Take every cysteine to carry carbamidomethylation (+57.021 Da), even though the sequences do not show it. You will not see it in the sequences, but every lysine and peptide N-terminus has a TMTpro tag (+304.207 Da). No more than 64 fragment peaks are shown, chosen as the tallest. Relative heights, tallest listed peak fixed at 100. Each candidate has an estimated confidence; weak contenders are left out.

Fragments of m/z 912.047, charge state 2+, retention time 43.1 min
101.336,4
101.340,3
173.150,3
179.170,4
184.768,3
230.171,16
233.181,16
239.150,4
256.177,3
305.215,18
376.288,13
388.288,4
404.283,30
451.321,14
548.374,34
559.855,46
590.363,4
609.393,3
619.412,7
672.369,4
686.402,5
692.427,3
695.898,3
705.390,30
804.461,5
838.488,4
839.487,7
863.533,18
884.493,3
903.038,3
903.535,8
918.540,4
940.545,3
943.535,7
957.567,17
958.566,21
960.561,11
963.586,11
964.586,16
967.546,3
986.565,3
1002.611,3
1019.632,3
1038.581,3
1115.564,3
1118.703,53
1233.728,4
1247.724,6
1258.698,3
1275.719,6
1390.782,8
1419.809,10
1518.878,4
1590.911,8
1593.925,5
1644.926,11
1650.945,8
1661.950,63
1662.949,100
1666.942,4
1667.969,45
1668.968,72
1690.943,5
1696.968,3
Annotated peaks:
305.215	whole tag
376.288	a1
404.283	b1
451.321	y1
548.374	y2
559.855	y7++
590.363	b2
619.412	y3
705.390	b3
804.461	b4
863.533	y5
903.038	p-H2O++
903.535	p-NH3++
943.535	b5-NH3
960.561	b5
1002.611	y6-NH3
1019.632	y6
1118.703	y7
1233.728	y8
1247.724	a8
1258.698	b8-NH3
1275.719	b8
1419.809	y9
Possible identities:
1) VWDVRPFAPK (confidence 99%)
Calculated monoisotopic mass: 1822.0751 Da | Intensity explained: 40% | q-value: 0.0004 | Protein match: U5 small nuclear ribonucleoprotein 40 kDa protein (SNRNP40, Q96DI7) | Position in protein: 261-270 | Neutral mass: 1822.079 Da

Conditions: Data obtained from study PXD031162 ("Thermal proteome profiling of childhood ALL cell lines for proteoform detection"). Sample organism: Homo sapiens. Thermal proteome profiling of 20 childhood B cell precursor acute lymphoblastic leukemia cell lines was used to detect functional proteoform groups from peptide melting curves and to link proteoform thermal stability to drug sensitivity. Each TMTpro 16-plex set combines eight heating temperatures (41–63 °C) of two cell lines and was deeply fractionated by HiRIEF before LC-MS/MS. Recorded for this sample: material: cells; health: childhood B cell precursor acute lymphoblastic leukemia; extract: soluble protein after heat treatment; fraction: 56. Digestion: trypsin. Instrument = Q Exactive HF; fragmentation = HCD.